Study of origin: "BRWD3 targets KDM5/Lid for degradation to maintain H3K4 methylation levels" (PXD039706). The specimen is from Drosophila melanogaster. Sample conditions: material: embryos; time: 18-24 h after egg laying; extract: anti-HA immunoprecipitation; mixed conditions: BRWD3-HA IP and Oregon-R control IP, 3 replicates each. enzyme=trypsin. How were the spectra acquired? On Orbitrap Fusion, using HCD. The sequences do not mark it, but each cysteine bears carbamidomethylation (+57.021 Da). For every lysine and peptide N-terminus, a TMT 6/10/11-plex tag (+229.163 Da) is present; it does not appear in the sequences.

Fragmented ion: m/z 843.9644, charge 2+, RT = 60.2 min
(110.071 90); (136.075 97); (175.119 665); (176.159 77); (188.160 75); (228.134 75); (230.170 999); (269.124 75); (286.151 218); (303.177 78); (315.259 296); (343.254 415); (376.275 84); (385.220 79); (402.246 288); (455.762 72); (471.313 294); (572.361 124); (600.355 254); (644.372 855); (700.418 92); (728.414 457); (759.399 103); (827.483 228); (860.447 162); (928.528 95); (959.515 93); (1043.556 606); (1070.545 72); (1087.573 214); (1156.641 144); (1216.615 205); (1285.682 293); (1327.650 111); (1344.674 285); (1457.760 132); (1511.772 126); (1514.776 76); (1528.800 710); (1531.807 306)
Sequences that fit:
- LQEQVTDLEVQR (confident, 99%)
Modified residues: only the fixed ones
Share of listed intensity explained: 80%
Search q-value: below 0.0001
From protein: Rootletin, isoform D (Root, Q9VCD1)
Precursor neutral mass: 1685.914 Da
Peaks accounted for: whole tag (230.170) | y5 (644.372) | y1 (175.119) | b7 (1043.556) | b4 (728.414) | b1 (343.254) | a1 (315.259) | b2 (471.313) | b9 (1285.682) | y3 (402.246) | y11 (1344.674) | b3 (600.355) | b5 (827.483) | y2-NH3 (286.151) | y9 (1087.573) | y10 (1216.615) | y7 (860.447) | b8 (1156.641) | a3 (572.361) | y11-NH3 (1327.650) | y6 (759.399) | b6 (928.528) | y8 (959.515) | a4 (700.418) | y3-NH3 (385.220) | y2 (303.177) | internal QV (228.134) | y9-NH3 (1070.545)